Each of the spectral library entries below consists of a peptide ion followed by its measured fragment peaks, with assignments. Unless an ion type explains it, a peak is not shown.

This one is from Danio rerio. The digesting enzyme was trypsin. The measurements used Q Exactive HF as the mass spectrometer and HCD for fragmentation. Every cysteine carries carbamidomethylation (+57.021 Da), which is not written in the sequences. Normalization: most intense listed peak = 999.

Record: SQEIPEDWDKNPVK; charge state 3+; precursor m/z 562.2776
129.103 401 y1-H2O
130.087 168 y1-NH3
147.113 376 y1
159.092 147 W immonium
199.072 94 b2-NH3
216.098 319 b2
328.116 98 b3-NH3
343.235 100 y3
345.142 182 b3
501.255 131 y8++
614.305 999 y10++
700.397 103 y6
726.365 105 y12-H2O++
735.372 117 y12++
1001.506 148 y8
1227.598 204 y10
Reliability: 0.99

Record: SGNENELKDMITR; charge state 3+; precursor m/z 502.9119
117.066 441 a2
127.051 63 b2-H2O
145.061 573 b2
158.093 82 y1-NH3
172.072 110 int GN
175.120 349 y1
215.139 75 int IT
216.098 191 int NE-CO
226.084 81 int NE-H2O
242.186 132 int LK
244.093 723 int NE
259.141 66 y2-NH3
276.168 339 y2
357.177 218 int NEL
382.210 191 y6++
389.253 369 y3
438.757 162 y7++
494.271 150 y8-H2O++
520.293 376 y4
551.784 126 y9-NH3++
560.296 393 y9++
615.810 354 y10-H2O++
624.816 274 y10++
635.319 999 y5
673.329 241 y11-NH3++
681.837 544 y11++
701.348 86 y12-H2O++
701.837 476 y12-NH3++
710.353 567 y12++
763.412 508 y6
876.495 333 y7
1005.559 159 y8
1119.595 103 y9
Reliability: 0.99

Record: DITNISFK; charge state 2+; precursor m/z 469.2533
120.081 809 F immonium
129.103 237 y1-H2O
130.086 130 y1-NH3
147.114 278 y1
201.124 999 a2
229.119 77 b2
294.181 157 y2
381.213 200 y3
494.297 67 y4
608.344 105 y5
709.390 550 y6
Reliability: 0.99

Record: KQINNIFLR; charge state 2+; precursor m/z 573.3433
120.082 85 F immonium
158.093 34 y1-NH3
175.119 257 y1
214.156 56 int QI-CO
228.136 42 int IN
239.151 158 b2-H2O
240.134 225 b2-NH3
241.140 26 b2-NH3 isotope
242.150 35 int QI
257.162 99 b2
271.176 24 y2-NH3
288.205 67 y2
342.176 37 int INN
352.238 38 b3-H2O
353.221 37 b3-NH3
370.246 92 b3
418.245 38 y3-NH3
435.272 144 y3
548.358 67 y4
564.835 221 prec-NH3++
581.302 29 b5-NH3
662.399 139 y5
711.416 32 b6
759.413 81 y6-NH3
776.443 467 y6
872.498 27 y7-NH3
889.527 999 y7
1000.565 156 y8-NH3
1017.586 643 y8
Reliability: 0.99

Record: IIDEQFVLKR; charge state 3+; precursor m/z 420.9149
112.087 94 R-NH3 immonium
120.081 834 F immonium
175.120 673 y1
199.181 999 a2
227.175 191 b2
303.213 202 y2
373.136 293 int DEQ
387.240 441 y6-NH3++
395.748 118 y6++
416.299 462 y3
451.268 190 y7-H2O++
460.278 119 y7++
517.786 610 y8++
574.327 407 y9++
662.437 951 y5
773.468 197 y6-NH3
790.494 457 y6
1034.561 259 y8
Reliability: 0.99